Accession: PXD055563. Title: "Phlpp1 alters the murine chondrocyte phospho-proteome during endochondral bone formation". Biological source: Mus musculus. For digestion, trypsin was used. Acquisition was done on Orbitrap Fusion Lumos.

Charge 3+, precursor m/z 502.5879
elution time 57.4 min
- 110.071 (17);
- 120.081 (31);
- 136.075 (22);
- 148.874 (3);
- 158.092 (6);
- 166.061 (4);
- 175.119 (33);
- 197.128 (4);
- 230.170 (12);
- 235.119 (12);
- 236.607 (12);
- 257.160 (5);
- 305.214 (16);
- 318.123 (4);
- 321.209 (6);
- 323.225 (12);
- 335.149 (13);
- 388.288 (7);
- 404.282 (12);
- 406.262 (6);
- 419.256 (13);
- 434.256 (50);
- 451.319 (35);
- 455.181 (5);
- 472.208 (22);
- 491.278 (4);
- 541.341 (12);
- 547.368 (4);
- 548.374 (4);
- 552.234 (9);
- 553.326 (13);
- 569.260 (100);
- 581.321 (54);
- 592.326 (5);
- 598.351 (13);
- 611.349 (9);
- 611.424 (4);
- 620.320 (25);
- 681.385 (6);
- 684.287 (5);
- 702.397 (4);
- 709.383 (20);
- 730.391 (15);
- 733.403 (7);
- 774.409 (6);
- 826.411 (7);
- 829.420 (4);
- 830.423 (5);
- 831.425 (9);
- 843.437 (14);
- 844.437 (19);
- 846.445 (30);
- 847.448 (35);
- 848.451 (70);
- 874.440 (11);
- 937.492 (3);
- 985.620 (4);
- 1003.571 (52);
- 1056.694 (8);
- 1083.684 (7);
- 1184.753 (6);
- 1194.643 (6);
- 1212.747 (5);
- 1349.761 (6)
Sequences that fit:
1. (+304.21)-EFQLDPHC(+57.02)R (confidence 0.99)
PTMs: a TMTpro tag on the N-terminus and carbamidomethylation on C8
Molecular formula: C59[13C]7H101N17[15N]2O19S
Calculated mass: 1504.7417 Da
Share of listed intensity explained: 44%
Bonds covered: 8 of 8
Protein: Stonin-1 (Ston1, Q8CDJ8)
Location: 315-323
Species: Mus musculus
Residues whose order the peaks leave open: none
Labelled peaks:
- 110.071 (17) "Imm-H";
- 120.081 (31) "Imm-F";
- 136.075 (22) "?";
- 148.874 (3) "?";
- 158.092 (6) "y1-NH3+";
- 166.061 (4) "?";
- 175.119 (33) "y1+";
- 197.128 (4) "?";
- 230.170 (12) "?";
- 235.119 (12) "int(PH)";
- 236.607 (12) "y3++";
- 257.160 (5) "?";
- 305.214 (16) "whole tag";
- 318.123 (4) "y2-NH3+";
- 321.209 (6) "?";
- 323.225 (12) "?";
- 335.149 (13) "y2+";
- 388.288 (7) "?";
- 404.282 (12) "?";
- 406.262 (6) "a1+";
- 419.256 (13) "?";
- 434.256 (50) "b1+";
- 451.319 (35) "?";
- 455.181 (5) "y3-NH3+";
- 472.208 (22) "y3+";
- 491.278 (4) "?";
- 541.341 (12) "?";
- 547.368 (4) "?";
- 548.374 (4) "?";
- 552.234 (9) "y4-NH3+";
- 553.326 (13) "a2+";
- 569.260 (100) "y4+";
- 581.321 (54) "b2+";
- 592.326 (5) "?";
- 598.351 (13) "?";
- 611.349 (9) "?";
- 611.424 (4) "?";
- 620.320 (25) "?";
- 681.385 (6) "a3+";
- 684.287 (5) "y5+";
- 702.397 (4) "?";
- 709.383 (20) "b3+";
- 730.391 (15) "?";
- 733.403 (7) "?";
- 774.409 (6) "?";
- 826.411 (7) "?";
- 829.420 (4) "?";
- 830.423 (5) "?";
- 831.425 (9) "?";
- 843.437 (14) "?";
- 844.437 (19) "?";
- 846.445 (30) "?";
- 847.448 (35) "?";
- 848.451 (70) "?";
- 874.440 (11) "?";
- 937.492 (3) "b5+";
- 985.620 (4) "?";
- 1003.571 (52) "?";
- 1056.694 (8) "?";
- 1083.684 (7) "?";
- 1184.753 (6) "?";
- 1194.643 (6) "?";
- 1212.747 (5) "?";
- 1349.761 (6) "?"